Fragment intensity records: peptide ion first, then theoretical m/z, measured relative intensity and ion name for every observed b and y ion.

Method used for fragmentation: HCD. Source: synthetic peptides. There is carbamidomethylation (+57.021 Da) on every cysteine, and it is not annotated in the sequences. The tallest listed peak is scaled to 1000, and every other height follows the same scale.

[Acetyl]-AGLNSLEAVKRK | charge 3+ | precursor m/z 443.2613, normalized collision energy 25
[171.076,30] = b2, [284.160,40] = b3, [303.214,20] = y2, [422.274,30] = y7++,
[431.309,20] = y3, [465.790,130] = y8++, [522.812,850] = y9++, [530.377,10] = y4,
[579.354,90] = y10++, [601.414,40] = y5, [607.864,1000] = y11++, [730.457,50] = y6,
[843.541,20] = y7, [930.573,10] = y8

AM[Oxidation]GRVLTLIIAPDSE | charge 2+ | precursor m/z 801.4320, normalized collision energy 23
[235.092,30] = y2, [429.747,20] = b8++, [447.172,1000] = y4, [486.289,90] = b9++,
[518.209,490] = y5, [542.831,110] = b10++, [578.350,80] = b11++, [631.293,90] = y6,
[644.355,20] = b6, [727.905,20] = b14++, [744.377,40] = y7, [745.403,20] = b7,
[858.487,50] = b8, [971.571,120] = b9, [1084.655,240] = b10, [1155.692,400] = b11

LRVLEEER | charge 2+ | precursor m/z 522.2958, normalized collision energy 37
[175.119,770] = y1, [270.192,220] = b2, [304.162,1000] = y2, [369.261,70] = b3,
[433.204,230] = y3, [465.754,120] = y7++, [482.345,160] = b4, [562.247,190] = y4,
[611.388,430] = b5, [675.331,430] = y5, [740.430,680] = b6, [774.399,810] = y6,
[869.473,280] = b7

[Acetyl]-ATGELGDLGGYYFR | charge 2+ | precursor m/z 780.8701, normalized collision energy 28
[175.119,120] = y1, [215.103,120] = b2, [272.124,280] = b3, [322.187,210] = y2,
[401.167,1000] = b4, [485.251,270] = y3, [514.251,320] = b5, [571.272,90] = b6,
[580.790,40] = y10++, [645.312,10] = y11++, [648.314,110] = y4, [686.299,110] = b7,
[705.336,300] = y5, [724.346,50] = y13++, [762.357,960] = y6, [799.383,60] = b8,
[856.405,30] = b9, [875.441,340] = y7, [913.426,20] = b10, [990.468,220] = y8,
[1047.489,900] = y9, [1160.573,350] = y10, [1289.616,40] = y11, [1346.638,30] = y12

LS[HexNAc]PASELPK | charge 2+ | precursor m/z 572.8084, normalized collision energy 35
[147.113,70] = y1, [244.166,420] = y2, [371.211,60] = y7++, [573.324,200] = y5,
[741.414,1000] = y7

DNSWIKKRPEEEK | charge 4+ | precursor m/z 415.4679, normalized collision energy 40
[147.113,1000] = y1, [230.077,160] = b2, [276.155,390] = y2, [316.150,50] = y5++,
[348.533,40] = y8+++, [386.228,80] = y9+++, [394.201,170] = y6++, [405.198,90] = y3,
[448.254,50] = y10+++, [458.248,580] = y7++, [477.265,90] = y11+++, [503.188,30] = b4,
[514.785,60] = b8++, [515.279,60] = y12+++, [522.296,660] = y8++, [578.838,460] = y9++,
[631.293,220] = y5, [671.878,30] = y10++, [715.394,40] = y11++, [787.394,190] = y6,
[915.489,340] = y7, [1028.564,50] = b8, [1043.584,100] = y8

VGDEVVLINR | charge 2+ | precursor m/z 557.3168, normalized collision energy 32
[157.097,80] = b2, [175.119,190] = y1, [272.124,240] = b3, [289.162,130] = y2,
[401.167,280] = b4, [402.246,180] = y3, [500.235,130] = b5, [515.330,470] = y4,
[599.304,30] = b6, [614.398,1000] = y5, [713.467,370] = y6, [842.509,200] = y7,
[957.536,170] = y8, [1014.558,430] = y9

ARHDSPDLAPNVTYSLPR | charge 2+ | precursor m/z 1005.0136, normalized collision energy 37
[175.119,140] = y1, [228.146,330] = b2, [272.172,340] = y2, [365.204,100] = b3,
[385.256,100] = y3, [472.288,90] = y4, [480.231,1000] = b4, [482.236,120] = b9++,
[530.762,20] = b10++, [567.263,130] = b5, [587.784,110] = b11++, [635.351,80] = y5,
[637.318,90] = b12++, [664.316,20] = b6, [687.842,40] = b13++, [736.399,70] = y6,
[779.343,770] = b7, [812.889,30] = b15++, [835.467,40] = y7, [891.444,40] = y16++,
[892.427,130] = b8, [949.510,30] = y8, [963.464,520] = b9, [969.495,20] = y17++,
[1046.563,400] = y9, [1117.600,210] = y10, [1174.560,70] = b11, [1230.684,680] = y11,
[1273.628,40] = b12, [1345.711,60] = y12, [1374.676,20] = b13, [1442.764,280] = y13,
[1529.796,410] = y14, [1624.771,20] = b15, [1644.823,110] = y15, [1737.855,30] = b16,
[1781.882,70] = y16

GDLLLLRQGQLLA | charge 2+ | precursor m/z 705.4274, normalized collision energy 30
[173.056,30] = b2, [203.139,580] = y2, [286.140,1000] = b3, [316.223,60] = y3,
[399.224,610] = b4, [455.279,40] = b8++, [483.790,50] = b9++, [512.308,370] = b5,
[547.819,650] = b10++, [604.362,390] = b11++, [625.392,110] = b6, [629.362,30] = y6,
[781.493,380] = b7, [785.463,500] = y7, [898.547,710] = y8, [909.552,160] = b8,
[966.573,150] = b9, [1011.631,560] = y9, [1094.632,990] = b10, [1124.715,110] = y10,
[1207.716,960] = b11

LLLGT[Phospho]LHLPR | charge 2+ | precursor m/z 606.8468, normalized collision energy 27
[175.119,40] = y1, [227.175,630] = b2, [272.172,580] = y2, [340.259,90] = b3,
[385.256,260] = y3, [397.281,30] = b4, [437.221,130] = y7++, [493.763,1000] = y8++,
[522.315,350] = y4, [550.305,340] = y9++, [578.295,40] = b5, [691.379,20] = b6,
[816.413,30] = y6, [828.438,130] = b7, [873.434,330] = y7, [941.522,200] = b8,
[986.518,530] = y8, [1099.602,30] = y9

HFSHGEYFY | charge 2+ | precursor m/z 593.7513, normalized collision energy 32
[182.081,190] = y1, [255.116,60] = b4++, [283.627,140] = b5++, [285.135,100] = b2,
[329.150,210] = y2, [348.148,1000] = b6++, [372.167,50] = b3, [429.680,630] = b7++,
[503.214,50] = b8++, [509.226,70] = b4, [566.247,50] = b5, [695.290,400] = b6,
[858.353,260] = b7, [1005.421,40] = b8, [1049.436,10] = y8

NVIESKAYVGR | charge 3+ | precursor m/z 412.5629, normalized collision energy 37
[175.119,180] = y1, [214.119,100] = b2, [232.140,220] = y2, [327.203,10] = b3,
[331.209,330] = y3, [347.206,90] = y6++, [390.722,90] = y7++, [455.243,50] = y8++,
[494.272,630] = y4, [511.785,40] = y9++, [565.309,1000] = y5, [693.404,130] = y6,
[780.436,340] = y7, [909.479,130] = y8

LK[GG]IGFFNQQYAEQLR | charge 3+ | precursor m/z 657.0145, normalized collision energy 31
[175.119,110] = y1, [273.156,10] = y4++, [288.203,80] = y2, [308.674,10] = y5++,
[356.229,190] = b2, [390.206,30] = y6++, [410.739,20] = b6++, [416.262,160] = y3,
[454.235,10] = y7++, [467.761,80] = b7++, [469.313,110] = b3, [526.335,40] = b4,
[531.790,110] = b8++, [545.304,310] = y4, [575.286,10] = y9++, [595.819,40] = b9++,
[616.341,790] = y5, [673.403,280] = b5, [677.351,20] = b10++, [779.405,1000] = y6,
[807.407,20] = y13++, [820.472,210] = b6, [907.463,350] = y7, [934.515,100] = b7,
[1035.522,70] = y8, [1062.573,50] = b8, [1149.565,30] = y9, [1190.632,30] = b9

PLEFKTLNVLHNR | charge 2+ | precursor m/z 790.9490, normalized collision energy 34
[175.119,270] = y1, [211.144,490] = b2, [289.162,120] = y2, [340.187,730] = b3,
[426.221,190] = y3, [487.255,190] = b4, [539.305,230] = y4, [547.825,120] = y9++,
[615.350,100] = b5, [621.359,150] = y10++, [638.373,140] = y5, [685.881,190] = y11++,
[716.398,50] = b6, [742.423,140] = y12++, [752.416,350] = y6, [865.500,370] = y7,
[966.548,1000] = y8, [1042.593,40] = b9, [1094.643,440] = y9, [1241.711,380] = y10,
[1370.754,240] = y11, [1483.838,40] = y12